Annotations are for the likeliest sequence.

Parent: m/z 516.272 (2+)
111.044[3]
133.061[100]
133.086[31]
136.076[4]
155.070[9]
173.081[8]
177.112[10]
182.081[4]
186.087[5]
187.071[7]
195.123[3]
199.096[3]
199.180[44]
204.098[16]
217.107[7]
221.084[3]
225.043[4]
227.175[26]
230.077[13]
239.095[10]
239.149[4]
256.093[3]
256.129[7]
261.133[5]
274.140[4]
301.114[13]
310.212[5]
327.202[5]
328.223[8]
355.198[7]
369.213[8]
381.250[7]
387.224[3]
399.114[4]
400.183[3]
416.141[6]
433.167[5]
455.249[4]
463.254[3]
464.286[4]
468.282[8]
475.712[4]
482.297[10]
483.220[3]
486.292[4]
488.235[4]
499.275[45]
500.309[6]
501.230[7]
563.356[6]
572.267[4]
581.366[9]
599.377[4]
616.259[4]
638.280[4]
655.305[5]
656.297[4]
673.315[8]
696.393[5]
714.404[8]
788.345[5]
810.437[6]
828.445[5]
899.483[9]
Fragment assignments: 133.061 is y1; 186.087 is y2-H2O; 187.071 is y2-NH3; 199.180 is a2; 204.098 is y2; 227.175 is b2; 230.077 is int. DN; 256.129 is int. TAT-H2O; 274.140 is int. TAT; 301.114 is y3-NH3; 310.212 is b3-H2O; 328.223 is b3; 381.250 is b4-H2O; 387.224 is int. LTAT; 400.183 is int. VDNA; 416.141 is y4-NH3; 433.167 is y4; 482.297 is b5-H2O; 500.309 is b5; 581.366 is b6-H2O; 599.377 is b6; 616.259 is y6-NH3; 696.393 is b7-H2O; 714.404 is b7; 788.345 is y8-NH3; 810.437 is b8-H2O; 828.445 is b8; 899.483 is b9
ID: ILTATVDNAN [99%]
Mods: none
Formula: C43H74N12O17
Share of listed intensity explained: 58%
Cleavages seen: 7 of 9
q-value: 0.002
Observed mass: 1030.529 Da
Cleavage: one end was not made by the enzyme

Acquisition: The sample was obtained from Mus musculus. Sample conditions: strain: CM+ leukemia cells (Cbfb+/56M, Mx1-Cre+), mixed C57BL/6;129S background; material: leukemia cells, nuclear lysate; health: acute myeloid leukemia; treatment: vehicle (DMSO); time: 24 h; extract: anti-RUNX1 immunoprecipitation. Peptides were produced with trypsin as the protease. Tandem mass spectra were obtained on Orbitrap Fusion Lumos by means of HCD fragmentation.